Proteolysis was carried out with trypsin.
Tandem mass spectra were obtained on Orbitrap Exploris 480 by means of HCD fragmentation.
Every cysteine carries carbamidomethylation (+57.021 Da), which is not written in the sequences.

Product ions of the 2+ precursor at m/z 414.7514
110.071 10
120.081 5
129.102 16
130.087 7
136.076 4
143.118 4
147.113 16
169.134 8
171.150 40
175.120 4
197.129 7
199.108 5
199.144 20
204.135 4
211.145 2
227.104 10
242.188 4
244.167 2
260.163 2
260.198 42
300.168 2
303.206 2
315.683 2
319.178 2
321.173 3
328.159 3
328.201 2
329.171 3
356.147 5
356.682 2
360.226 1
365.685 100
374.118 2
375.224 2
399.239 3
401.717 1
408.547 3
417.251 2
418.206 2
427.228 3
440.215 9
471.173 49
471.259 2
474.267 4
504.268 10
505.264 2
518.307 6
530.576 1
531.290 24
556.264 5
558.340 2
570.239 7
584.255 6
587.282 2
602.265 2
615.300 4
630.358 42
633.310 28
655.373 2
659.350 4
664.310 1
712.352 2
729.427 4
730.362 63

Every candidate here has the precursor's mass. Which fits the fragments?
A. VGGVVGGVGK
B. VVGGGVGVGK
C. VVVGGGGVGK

Choice C (VVVGGGGVGK). Matched fragment ions of the b and y series: 6 for A, 8 for B and 11 for C.

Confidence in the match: high
Interpreted peaks: {"y1-H2O": 129.10, "y1-NH3": 130.09, "y1": 147.11, "a2": 171.15, "b2": 199.14, "y2": 204.14, "y3": 303.21, "y8 2+": 315.68, "y4": 360.23, "y5": 417.25, "y6": 474.27, "y7": 531.29, "y8": 630.36, "y9": 729.43}